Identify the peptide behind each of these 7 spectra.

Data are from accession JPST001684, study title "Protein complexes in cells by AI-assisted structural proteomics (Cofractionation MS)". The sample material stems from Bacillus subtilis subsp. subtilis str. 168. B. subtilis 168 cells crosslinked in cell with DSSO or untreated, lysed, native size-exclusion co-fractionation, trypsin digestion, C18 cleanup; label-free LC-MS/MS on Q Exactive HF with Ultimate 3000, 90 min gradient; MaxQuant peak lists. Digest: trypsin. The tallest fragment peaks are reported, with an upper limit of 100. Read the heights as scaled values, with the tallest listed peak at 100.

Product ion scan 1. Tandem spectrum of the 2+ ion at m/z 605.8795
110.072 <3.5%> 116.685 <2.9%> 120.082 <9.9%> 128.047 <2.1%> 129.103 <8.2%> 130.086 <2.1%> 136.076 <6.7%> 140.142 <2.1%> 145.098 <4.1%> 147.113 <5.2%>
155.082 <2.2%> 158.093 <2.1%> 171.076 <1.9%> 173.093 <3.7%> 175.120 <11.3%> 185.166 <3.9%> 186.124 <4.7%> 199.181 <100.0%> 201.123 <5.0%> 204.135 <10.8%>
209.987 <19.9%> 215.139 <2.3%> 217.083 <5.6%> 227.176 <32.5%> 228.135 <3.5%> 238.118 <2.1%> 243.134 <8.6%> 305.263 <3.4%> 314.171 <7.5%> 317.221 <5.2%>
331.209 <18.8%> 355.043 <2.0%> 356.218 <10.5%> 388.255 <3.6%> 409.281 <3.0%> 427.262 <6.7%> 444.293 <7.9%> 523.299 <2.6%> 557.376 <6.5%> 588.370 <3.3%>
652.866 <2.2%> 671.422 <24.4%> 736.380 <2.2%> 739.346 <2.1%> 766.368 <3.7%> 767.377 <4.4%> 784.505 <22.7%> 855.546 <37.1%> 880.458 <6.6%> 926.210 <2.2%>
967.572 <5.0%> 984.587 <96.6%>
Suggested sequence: LIEALNLIGVR (confidence 99%)
Modifications: none | Precursor error: -0.0 ppm | Explained intensity: 72%
Marked peaks: 158.093 (y1-NH3); 175.120 (y1); 199.181 (a2); 215.139 (int(IE-CO)); 227.176 (b2); 228.135 (int(LN)); 243.134 (int(IE)); 314.171 (int(IEA)); 331.209 (y3); 356.218 (b3); 427.262 (b4); 444.293 (y4); 557.376 (y5); 671.422 (y6); 784.505 (y7); 855.546 (y8); 984.587 (y9)

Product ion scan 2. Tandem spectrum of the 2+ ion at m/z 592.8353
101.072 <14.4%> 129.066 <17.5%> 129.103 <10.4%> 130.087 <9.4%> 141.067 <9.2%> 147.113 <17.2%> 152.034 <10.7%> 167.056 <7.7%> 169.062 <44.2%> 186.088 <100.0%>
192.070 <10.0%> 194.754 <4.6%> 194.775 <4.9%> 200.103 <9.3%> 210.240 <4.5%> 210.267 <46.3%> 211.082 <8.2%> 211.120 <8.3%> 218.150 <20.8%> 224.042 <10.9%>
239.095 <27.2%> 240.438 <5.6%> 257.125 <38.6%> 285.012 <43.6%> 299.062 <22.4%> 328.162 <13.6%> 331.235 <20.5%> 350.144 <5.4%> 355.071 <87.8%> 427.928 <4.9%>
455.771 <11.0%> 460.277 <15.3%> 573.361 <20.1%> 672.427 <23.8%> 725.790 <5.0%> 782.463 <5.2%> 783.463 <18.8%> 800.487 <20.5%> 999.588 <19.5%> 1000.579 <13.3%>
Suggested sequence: GQAQQVIELAK (confidence 99%)
Modifications: none | Precursor error: -0.0 ppm | Explained intensity: 54%
Marked peaks: 101.072 (immonium Q); 129.103 (y1-H2O); 130.087 (y1-NH3); 147.113 (y1); 169.062 (b2-NH3); 186.088 (b2); 200.103 (int(QA)); 218.150 (y2); 257.125 (b3); 328.162 (int(QAQ)); 331.235 (y3); 455.771 (y8-H2O 2+); 460.277 (y4); 573.361 (y5); 672.427 (y6); 783.463 (y7-NH3); 800.487 (y7); 999.588 (y9)

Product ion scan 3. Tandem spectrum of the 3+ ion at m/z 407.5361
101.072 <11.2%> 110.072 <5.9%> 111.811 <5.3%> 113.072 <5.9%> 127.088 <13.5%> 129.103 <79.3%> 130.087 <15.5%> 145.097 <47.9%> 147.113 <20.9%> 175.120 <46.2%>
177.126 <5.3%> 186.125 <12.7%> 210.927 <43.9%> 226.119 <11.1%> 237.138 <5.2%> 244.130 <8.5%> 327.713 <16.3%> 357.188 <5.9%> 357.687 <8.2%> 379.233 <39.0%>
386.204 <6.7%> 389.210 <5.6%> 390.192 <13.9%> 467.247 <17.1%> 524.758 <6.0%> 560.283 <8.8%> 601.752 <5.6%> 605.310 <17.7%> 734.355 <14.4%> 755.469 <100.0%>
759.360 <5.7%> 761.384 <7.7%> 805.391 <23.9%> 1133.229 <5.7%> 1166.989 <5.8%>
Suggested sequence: TADKAEGC[+71.0371]NIK (confidence 90%)
Marked peaks: 129.103 (y1-H2O); 130.087 (y1-NH3); 145.097 (a2); 147.113 (y1); 244.130 (b5 2+); 386.204 (int(ADKA)); 467.247 (y8 2+); 524.758 (y9 2+); 560.283 (y10 2+); 605.310 (y5); 734.355 (y6); 805.391 (y7)

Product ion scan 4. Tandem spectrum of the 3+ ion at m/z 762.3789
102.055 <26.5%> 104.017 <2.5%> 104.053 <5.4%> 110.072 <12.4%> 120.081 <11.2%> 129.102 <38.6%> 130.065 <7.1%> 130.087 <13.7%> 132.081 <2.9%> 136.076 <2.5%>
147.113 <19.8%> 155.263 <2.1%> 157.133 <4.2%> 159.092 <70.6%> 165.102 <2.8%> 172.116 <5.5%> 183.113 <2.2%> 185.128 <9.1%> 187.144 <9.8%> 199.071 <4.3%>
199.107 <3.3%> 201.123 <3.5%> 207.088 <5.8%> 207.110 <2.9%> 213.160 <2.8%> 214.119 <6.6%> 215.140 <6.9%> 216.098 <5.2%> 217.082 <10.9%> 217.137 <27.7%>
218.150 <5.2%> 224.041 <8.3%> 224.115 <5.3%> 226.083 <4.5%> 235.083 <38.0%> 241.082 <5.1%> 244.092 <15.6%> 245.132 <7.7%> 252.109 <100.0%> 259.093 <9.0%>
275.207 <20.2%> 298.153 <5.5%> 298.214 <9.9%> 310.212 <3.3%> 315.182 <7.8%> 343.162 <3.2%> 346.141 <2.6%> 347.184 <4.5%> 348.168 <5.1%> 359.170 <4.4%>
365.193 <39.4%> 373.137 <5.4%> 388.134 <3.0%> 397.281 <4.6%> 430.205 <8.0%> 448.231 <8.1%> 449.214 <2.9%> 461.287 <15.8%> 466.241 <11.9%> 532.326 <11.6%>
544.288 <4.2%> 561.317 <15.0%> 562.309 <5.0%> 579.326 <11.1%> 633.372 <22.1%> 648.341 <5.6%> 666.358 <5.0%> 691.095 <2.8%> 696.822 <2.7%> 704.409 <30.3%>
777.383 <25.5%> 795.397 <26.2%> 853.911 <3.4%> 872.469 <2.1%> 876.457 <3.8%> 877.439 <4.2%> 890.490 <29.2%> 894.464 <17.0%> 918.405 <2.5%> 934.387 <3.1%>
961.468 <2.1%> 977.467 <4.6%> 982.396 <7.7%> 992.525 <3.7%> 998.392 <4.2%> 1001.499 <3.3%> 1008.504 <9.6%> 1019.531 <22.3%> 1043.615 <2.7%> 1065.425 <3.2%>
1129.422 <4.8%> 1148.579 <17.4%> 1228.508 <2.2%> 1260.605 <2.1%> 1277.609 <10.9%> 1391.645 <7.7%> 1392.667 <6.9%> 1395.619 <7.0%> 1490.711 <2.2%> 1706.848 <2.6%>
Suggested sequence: NHITISEVNEEEWATAWKK (confidence 99%)
Modifications: none | Precursor error: +1.1 ppm | Explained intensity: 78%
Marked peaks: 102.055 (immonium E); 110.072 (immonium H); 129.102 (y1-H2O); 130.087 (y1-NH3); 147.113 (y1); 159.092 (immonium W); 183.113 (int(IS-H2O)); 187.144 (int(IT-CO)); 199.071 (int(SE-H2O)); 201.123 (int(IS)); 214.119 (int(VN)); 215.140 (int(IT)); 216.098 (int(NE-CO)); 217.082 (int(SE)); 224.115 (a2); 226.083 (int(NE-H2O)); 235.083 (b2-NH3); 241.082 (int(EE-H2O)); 244.092 (int(NE)); 252.109 (b2); 259.093 (int(EE)); 275.207 (y2); 315.182 (int(WK)); 343.162 (int(EVN)); 347.184 (b3-H2O); 348.168 (b3-NH3); 359.170 (int(WAT)); 365.193 (b3); 373.137 (int(NEE)); 388.134 (int(EEE)); 448.231 (b4-H2O); 449.214 (b4-NH3); 461.287 (y3); 466.241 (b4); 532.326 (y4); 561.317 (b5-H2O); 579.326 (b5); 633.372 (y5); 648.341 (b6-H2O); 666.358 (b6); 704.409 (y6); 777.383 (b7-H2O); 795.397 (b7); 853.911 (y14 2+); 872.469 (y7-H2O); 876.457 (b8-H2O); 877.439 (b8-NH3); 890.490 (y7); 894.464 (b8); 1008.504 (b9); 1019.531 (y8); 1148.579 (y9); 1277.609 (y10); 1391.645 (y11)

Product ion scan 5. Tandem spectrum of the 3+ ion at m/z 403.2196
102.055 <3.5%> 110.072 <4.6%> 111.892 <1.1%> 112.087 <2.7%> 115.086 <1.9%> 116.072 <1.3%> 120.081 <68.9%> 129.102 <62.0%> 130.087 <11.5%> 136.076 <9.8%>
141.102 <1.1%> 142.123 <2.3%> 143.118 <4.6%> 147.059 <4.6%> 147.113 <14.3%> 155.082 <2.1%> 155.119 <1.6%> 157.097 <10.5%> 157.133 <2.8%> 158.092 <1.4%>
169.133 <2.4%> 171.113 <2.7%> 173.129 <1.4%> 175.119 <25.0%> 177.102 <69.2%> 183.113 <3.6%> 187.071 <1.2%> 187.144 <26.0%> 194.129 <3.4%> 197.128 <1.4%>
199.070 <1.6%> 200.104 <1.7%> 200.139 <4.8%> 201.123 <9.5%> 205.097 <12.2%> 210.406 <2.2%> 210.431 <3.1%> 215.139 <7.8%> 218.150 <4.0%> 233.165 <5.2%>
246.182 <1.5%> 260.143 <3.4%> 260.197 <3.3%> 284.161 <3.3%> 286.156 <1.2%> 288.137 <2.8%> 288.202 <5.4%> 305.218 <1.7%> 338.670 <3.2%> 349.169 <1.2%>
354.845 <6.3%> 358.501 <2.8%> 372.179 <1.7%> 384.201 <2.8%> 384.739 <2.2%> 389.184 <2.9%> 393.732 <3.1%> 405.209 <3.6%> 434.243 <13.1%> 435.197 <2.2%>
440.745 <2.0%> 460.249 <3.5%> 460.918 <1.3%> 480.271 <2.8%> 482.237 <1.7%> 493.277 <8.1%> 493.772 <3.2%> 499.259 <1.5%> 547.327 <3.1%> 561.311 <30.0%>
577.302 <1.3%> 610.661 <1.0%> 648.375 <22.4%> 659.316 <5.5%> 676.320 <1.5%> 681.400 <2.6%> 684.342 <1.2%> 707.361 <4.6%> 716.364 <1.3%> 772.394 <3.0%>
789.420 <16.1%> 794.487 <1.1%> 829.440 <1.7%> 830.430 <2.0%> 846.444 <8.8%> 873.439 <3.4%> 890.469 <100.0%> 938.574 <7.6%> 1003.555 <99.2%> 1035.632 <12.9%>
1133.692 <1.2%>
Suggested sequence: GFITIDRTER (confidence 99%)
Modifications: none | Precursor error: +1.1 ppm | Explained intensity: 60%
Marked peaks: 102.055 (immonium E); 112.087 (immonium R-NH3); 120.081 (immonium F); 158.092 (y1-NH3); 175.119 (y1); 177.102 (a2); 187.144 (int(IT-CO)); 197.128 (int(IT-H2O)); 205.097 (b2); 215.139 (int(IT)); 338.670 (y5 2+); 405.209 (y3); 493.277 (y8-H2O 2+); 493.772 (y8-NH3 2+); 561.311 (y4); 659.316 (y5-NH3); 772.394 (y6-NH3); 789.420 (y6); 873.439 (y7-NH3); 890.469 (y7); 1003.555 (y8)

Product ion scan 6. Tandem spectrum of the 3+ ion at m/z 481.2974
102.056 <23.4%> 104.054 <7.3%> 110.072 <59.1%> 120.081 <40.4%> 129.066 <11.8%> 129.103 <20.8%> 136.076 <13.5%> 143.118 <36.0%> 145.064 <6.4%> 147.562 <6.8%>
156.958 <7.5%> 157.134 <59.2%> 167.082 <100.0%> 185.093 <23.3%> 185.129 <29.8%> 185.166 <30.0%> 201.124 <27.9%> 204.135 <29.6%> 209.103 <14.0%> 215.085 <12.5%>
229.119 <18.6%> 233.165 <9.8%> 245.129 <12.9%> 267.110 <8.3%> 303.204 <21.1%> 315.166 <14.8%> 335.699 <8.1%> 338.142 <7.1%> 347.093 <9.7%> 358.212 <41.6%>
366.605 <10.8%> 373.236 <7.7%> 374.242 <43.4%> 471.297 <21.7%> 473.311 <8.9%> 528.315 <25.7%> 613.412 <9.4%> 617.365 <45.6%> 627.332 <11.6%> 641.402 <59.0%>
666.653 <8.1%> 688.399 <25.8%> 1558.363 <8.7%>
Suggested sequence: IPFIIGIAGSVAVGK (confidence 99%)
Modifications: none | Precursor error: -0.0 ppm | Explained intensity: 39%
Marked peaks: 120.081 (immonium F); 129.103 (y1-H2O); 204.135 (y2); 303.204 (y3); 315.166 (int(AGSV)); 335.699 (y8-H2O 2+); 358.212 (b3); 374.242 (y4); 471.297 (b4); 473.311 (y5); 613.412 (a6); 617.365 (y7); 641.402 (b6); 688.399 (y8)

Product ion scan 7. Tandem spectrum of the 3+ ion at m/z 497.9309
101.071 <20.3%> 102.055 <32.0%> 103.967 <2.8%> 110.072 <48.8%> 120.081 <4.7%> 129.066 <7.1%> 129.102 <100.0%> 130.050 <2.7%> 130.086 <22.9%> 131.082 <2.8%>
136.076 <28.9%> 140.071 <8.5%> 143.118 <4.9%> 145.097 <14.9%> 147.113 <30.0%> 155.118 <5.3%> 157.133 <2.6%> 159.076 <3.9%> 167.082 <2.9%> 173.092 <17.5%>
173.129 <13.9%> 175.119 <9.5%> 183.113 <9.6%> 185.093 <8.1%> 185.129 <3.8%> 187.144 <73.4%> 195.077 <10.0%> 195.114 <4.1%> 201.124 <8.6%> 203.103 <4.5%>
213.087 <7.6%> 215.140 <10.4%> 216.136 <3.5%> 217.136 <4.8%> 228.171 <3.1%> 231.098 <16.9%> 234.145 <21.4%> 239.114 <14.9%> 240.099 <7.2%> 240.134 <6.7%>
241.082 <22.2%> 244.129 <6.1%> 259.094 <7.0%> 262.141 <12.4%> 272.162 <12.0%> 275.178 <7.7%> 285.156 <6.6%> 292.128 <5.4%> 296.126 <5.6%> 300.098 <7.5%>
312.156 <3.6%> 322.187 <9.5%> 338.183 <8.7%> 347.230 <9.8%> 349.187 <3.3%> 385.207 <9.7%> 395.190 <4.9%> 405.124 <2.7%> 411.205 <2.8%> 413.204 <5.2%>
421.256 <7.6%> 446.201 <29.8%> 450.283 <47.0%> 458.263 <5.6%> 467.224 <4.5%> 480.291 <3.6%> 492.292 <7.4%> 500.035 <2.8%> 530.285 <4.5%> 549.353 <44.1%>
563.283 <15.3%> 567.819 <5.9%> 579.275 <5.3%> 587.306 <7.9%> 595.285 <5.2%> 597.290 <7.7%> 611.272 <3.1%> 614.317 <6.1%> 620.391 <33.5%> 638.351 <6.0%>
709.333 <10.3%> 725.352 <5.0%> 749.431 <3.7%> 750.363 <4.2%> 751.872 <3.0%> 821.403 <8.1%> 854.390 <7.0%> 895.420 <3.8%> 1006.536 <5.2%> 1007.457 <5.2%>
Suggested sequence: EEVKEQEAVFRK (confidence 99%)
Modifications: none | Precursor error: -1.4 ppm | Explained intensity: 40%
Marked peaks: 101.071 (immonium Q); 102.055 (a1); 120.081 (immonium F); 129.102 (y1-H2O); 130.086 (y1-NH3); 147.113 (y1); 231.098 (a2); 241.082 (b2-H2O); 259.094 (b2); 275.178 (y4 2+); 450.283 (y3); 549.353 (y4); 567.819 (y9 2+); 595.285 (b10 2+); 597.290 (b5-H2O); 620.391 (y5); 725.352 (b6-H2O); 749.431 (y6); 854.390 (b7-H2O); 1006.536 (y8)